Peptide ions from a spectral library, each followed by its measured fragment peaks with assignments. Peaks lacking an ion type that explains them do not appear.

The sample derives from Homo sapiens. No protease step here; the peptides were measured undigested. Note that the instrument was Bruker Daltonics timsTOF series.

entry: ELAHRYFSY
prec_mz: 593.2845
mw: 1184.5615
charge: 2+
mz: [385.70,493.74,502.75,607.32,735.34,742.39,752.38,770.39,872.40,900.43,917.46,925.43,943.43,987.47,1004.48,1056.51]
intensity: [71,90,138,148,425,70,71,75,978,195,165,157,999,79,84,72]
ann: ["b(6)^2+","b(8)-18^2+","b(8)^2+","b(5)","y(5)","a(6)","b(6)-18","b(6)","y(6)","b(7)-17","b(7)","y(7)-18","y(7)","b(8)-17","b(8)","y(8)"]
Match probability: 0.99

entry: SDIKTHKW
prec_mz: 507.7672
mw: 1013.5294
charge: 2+
mz: [333.18,367.20,405.72,470.24,495.30,545.28,554.28,571.29,654.35,664.33,681.38,682.35,699.39,794.44,810.44,812.47,927.48,1014.53]
intensity: [103,115,117,84,249,67,80,267,155,97,55,177,481,59,243,191,106,999]
ann: ["y(2)","KTH internal","b(7)^2+","y(3)","KTHK internal","b(5)","y(4)-17","y(4)","a(6)","b(6)-18","y(5)-18","b(6)","y(5)","y(6)-18","b(7)","y(6)","y(7)","prec"]
Match probability: 0.99

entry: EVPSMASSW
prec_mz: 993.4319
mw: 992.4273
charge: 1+
mz: [298.12,316.13,387.16,432.18,474.20,526.23,544.24,561.23,581.23,587.27,597.27,615.28,616.27,668.27,674.32,684.30,702.30,747.31,765.32,771.32,789.34,975.41]
intensity: [21,46,90,17,90,109,43,37,58,30,65,109,23,20,30,61,91,81,999,59,48,34]
ann: ["PSM-18 internal","PSM internal","PSMA internal","y(4)-18","PSMAS internal","b(5)-18","b(5)","PSMASS internal","y(5)","a(6)","b(6)-18","b(6)","b(6) isotope","y(6)","a(7)","b(7)-18","b(7)","y(7)-18","y(7)","b(8)-18","b(8)","prec-18"]
Match probability: 0.99

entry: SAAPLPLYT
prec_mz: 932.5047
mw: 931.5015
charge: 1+
mz: [327.16,374.20,421.27,422.22,440.24,475.25,493.26,537.30,584.34,606.35,622.39,650.38,703.40,774.43,813.46,914.46]
intensity: [87,183,101,74,119,69,999,60,121,72,161,244,269,161,91,79]
ann: ["b(4)","PLY internal","PLPL internal","b(5)-18","b(5)","y(4)-18","y(4)","b(6)","PLPLY internal","y(5)","a(7)","b(7)","y(6)","y(7)","b(8)","prec-18"]
Match probability: 0.99